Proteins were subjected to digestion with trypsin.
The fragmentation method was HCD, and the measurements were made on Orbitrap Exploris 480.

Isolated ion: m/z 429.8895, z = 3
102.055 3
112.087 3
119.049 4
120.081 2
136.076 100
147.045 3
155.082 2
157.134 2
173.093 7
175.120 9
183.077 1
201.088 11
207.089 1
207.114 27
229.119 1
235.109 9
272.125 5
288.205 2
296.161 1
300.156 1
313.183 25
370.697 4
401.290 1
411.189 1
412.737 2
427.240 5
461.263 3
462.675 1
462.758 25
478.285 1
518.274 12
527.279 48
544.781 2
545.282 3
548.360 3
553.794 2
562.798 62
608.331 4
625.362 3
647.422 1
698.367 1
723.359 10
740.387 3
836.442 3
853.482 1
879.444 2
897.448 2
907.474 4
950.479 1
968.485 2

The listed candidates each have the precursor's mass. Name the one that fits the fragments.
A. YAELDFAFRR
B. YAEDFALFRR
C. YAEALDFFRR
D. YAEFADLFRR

Choose C, YAEALDFFRR. b and y ions with a match: 6 for A, 6 for B, 11 for C and 6 for D.

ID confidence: confident, 99%
Ions assigned: 102.055 = imm(E) | 112.087 = imm(R-NH3) | 120.081 = imm(F) | 136.076 = imm(Y) | 173.093 = AE-CO internal | 175.120 = y1 | 183.077 = AE-H2O internal | 201.088 = AE internal | 207.114 = a2 | 229.119 = LD internal | 235.109 = b2 | 272.125 = AEA internal | 300.156 = ALD internal | 313.183 = y4++ | 370.697 = y5++ | 427.240 = y6++ | 461.263 = y3-NH3 | 462.758 = y7++ | 478.285 = y3 | 518.274 = y8-H2O++ | 527.279 = y8++ | 553.794 = y9-H2O++ | 562.798 = y9++ | 608.331 = y4-NH3 | 625.362 = y4 | 723.359 = y5-NH3 | 740.387 = y5 | 836.442 = y6-NH3 | 907.474 = y7-NH3